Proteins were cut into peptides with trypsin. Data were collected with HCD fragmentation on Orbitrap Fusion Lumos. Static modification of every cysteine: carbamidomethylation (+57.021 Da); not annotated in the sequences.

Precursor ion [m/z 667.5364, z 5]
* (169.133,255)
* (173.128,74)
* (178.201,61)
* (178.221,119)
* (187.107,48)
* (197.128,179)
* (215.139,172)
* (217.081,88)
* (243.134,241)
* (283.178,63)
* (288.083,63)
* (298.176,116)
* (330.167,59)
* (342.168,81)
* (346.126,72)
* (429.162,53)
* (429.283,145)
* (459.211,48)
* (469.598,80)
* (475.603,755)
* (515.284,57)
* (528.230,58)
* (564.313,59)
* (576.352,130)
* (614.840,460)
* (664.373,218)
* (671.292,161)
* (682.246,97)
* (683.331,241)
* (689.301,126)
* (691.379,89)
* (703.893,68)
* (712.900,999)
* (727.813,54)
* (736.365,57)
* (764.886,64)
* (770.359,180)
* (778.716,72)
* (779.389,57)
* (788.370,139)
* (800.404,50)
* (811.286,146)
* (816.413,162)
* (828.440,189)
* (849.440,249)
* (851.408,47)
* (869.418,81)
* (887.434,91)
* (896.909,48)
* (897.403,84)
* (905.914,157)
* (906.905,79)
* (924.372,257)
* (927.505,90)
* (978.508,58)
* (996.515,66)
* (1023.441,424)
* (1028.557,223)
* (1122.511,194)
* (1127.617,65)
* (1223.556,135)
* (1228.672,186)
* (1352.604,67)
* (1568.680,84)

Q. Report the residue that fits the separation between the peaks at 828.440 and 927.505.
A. Observed 99.065, residue mass 99.068, matched to valine (V).

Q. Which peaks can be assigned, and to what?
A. internal VP-CO = 169.13 | internal VP = 197.13 | a2 = 215.14 | internal ES = 217.08 | b2 = 243.13 | internal PGK = 283.18 | internal N(deam)GD = 288.08 | internal PVT = 298.18 | b3 = 330.17 | internal ESE = 346.13 | y4 = 429.28 | b4 = 459.21 | y13³⁺ = 475.60 | y10²⁺ = 564.31 | y5 = 576.35 | y11²⁺ = 614.84 | y12²⁺ = 664.37 | b6-H2O = 671.29 | b6 = 689.30 | y6 = 691.38 | y13-H2O²⁺ = 703.89 | y13²⁺ = 712.90 | b7-H2O = 770.36 | y22³⁺ = 778.72 | b7 = 788.37 | y23³⁺ = 816.41 | y7 = 828.44 | y24³⁺ = 849.44 | b8 = 887.43 | b17-H2O²⁺ = 896.91 | b17-H2O²⁺+i = 897.40 | b17²⁺ = 905.91 | y8 = 927.51 | y9 = 1028.56 | y10 = 1127.62 | y11 = 1228.67

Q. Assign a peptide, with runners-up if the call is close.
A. LESEETVVLEAHDAN(deam)GDVPVTVTVHDFPGKK
Assignment confidence: 85%
Close rivals: something else (15%)

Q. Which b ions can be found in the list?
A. b2, b3, b4, b6, b7, b8 and b17.

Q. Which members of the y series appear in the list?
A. y4, y5, y6, y7, y8, y9, y10, y11, y12, y13, y22, y23 and y24.

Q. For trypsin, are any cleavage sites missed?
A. Count: 1. Location: after K30.